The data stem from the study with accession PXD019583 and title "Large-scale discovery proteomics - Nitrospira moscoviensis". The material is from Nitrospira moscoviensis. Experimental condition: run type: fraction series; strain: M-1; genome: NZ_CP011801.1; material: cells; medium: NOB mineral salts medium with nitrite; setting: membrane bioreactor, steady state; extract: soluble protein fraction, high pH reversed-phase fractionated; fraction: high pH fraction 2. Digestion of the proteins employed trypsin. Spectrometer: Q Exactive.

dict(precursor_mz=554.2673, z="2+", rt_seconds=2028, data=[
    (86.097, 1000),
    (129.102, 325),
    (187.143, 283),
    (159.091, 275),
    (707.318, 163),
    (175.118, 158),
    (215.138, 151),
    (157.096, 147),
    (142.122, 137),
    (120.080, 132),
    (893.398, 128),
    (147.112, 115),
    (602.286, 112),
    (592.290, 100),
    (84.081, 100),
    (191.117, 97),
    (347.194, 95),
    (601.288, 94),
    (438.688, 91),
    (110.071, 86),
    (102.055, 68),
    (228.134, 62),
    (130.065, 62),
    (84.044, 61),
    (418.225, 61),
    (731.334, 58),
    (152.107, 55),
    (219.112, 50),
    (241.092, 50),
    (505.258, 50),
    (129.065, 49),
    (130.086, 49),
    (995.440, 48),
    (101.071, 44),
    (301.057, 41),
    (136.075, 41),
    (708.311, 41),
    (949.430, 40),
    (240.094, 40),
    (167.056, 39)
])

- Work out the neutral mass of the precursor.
  Taking the proton mass 1.00728 off the m/z and then multiplying by 2 gives 1106.520 Da.

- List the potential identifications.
  1. ITWDSSAAEK (99%)

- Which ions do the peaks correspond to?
  imm(E-H2O): 84.044
imm(K-NH3): 84.081
imm(L/I): 86.097
imm(E): 102.055
y(1)-H2O: 129.102
y(1)-NH3: 130.086
y(1): 147.112
imm(W): 159.091
a(2): 187.143
b(2): 215.138
y(3): 347.194
y(4): 418.225
y(8)-NH3^2: 438.688
y(5): 505.258
y(6): 592.290
y(7): 707.318
y(8): 893.398

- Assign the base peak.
  The m/z 86.097 peak is imm(L/I), meaning the immonium ion of leucine or isoleucine.